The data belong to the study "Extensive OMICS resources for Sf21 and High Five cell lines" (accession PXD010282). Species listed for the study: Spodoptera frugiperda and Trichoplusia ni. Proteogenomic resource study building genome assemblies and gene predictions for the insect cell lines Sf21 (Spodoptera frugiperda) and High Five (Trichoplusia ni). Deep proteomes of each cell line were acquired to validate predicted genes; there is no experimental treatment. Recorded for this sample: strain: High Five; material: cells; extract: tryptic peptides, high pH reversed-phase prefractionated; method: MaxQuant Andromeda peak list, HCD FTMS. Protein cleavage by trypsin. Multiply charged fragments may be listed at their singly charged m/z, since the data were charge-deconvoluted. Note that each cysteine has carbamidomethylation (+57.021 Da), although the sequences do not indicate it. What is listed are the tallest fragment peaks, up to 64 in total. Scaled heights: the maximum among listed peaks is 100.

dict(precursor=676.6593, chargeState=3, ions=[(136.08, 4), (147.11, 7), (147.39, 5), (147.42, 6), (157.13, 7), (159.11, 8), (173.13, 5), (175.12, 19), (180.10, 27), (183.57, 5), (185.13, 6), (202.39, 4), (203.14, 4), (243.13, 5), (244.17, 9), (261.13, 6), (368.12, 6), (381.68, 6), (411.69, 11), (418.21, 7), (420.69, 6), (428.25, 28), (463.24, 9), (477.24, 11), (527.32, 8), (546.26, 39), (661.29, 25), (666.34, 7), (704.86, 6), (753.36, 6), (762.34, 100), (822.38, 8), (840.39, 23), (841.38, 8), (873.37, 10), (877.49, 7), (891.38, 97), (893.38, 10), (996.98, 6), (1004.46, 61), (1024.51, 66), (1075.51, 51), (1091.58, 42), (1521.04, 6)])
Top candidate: GKHDDISSIALETDQNER (0.99)
Molecular formula: C82H134N26O34; From protein: Uncharacterized protein LOC113494796 (LOC113494796, A0A7E5VL84); Residues: 1221-1238; Observed mass: 2026.956 Da; Residues the ladder does not order: G1-S7, N16-E17
Annotated peaks:
internal IA-CO 157.13
y1 175.12
internal IA 185.13
internal LE 243.13
internal HDD 368.12
b8-H2O 2+ 411.69
y3 418.21
b8 2+ 420.69
b9 2+ 477.24
y4 546.26
y5 661.29
b7 753.36
y6 762.34
b8-H2O 822.38
b8 840.39
y7-H2O 873.37
y7 891.38
y8 1004.46
b10 1024.51
y9 1075.51